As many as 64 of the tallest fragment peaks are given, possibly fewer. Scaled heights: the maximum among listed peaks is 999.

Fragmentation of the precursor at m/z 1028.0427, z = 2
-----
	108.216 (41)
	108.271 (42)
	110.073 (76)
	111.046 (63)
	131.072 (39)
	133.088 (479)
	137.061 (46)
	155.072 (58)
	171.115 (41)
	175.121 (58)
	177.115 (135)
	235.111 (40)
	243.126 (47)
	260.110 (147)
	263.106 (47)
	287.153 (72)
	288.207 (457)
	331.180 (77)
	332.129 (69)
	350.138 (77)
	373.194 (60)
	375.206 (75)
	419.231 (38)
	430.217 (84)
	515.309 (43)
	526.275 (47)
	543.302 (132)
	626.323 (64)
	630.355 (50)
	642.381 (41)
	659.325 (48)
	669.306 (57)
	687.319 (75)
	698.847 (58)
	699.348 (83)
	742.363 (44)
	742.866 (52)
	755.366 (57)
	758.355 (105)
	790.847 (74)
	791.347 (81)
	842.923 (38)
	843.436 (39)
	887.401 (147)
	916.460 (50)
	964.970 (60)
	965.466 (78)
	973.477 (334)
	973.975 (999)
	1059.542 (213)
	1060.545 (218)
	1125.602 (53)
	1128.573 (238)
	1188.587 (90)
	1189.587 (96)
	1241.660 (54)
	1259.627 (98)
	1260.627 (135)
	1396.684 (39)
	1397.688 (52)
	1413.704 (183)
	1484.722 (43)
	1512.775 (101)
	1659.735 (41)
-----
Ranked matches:
1. AVMQLVGDIPYIETYQSK: 0.45
2. AVMQLVGDLPYIETYQSK: 0.45
I/L variants: identical fragment masses.
Neutral mass: 2054.071 Da
Peak identities for the leading candidate: 626.323 y5 | 755.366 y6 +E | 1128.573 y9 +PYI | 1241.660 y10 +I | 1413.704 y12 +GD | 1512.775 y13 +V | 171.115 b2 +AV | 430.217 b4 +MQ | 543.302 b5 +L | 1396.684 y12-NH3 | 698.847 y12-NH3²⁺ | 526.275 b5-NH3 | 515.309 a5 | 699.348 y12-NH3²⁺ 13C | 1397.688 y12-NH3 13C

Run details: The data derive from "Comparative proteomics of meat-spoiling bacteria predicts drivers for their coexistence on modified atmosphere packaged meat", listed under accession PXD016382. Enzyme: trypsin. Which instrument and fragmentation? Q Exactive HF-X and HCD.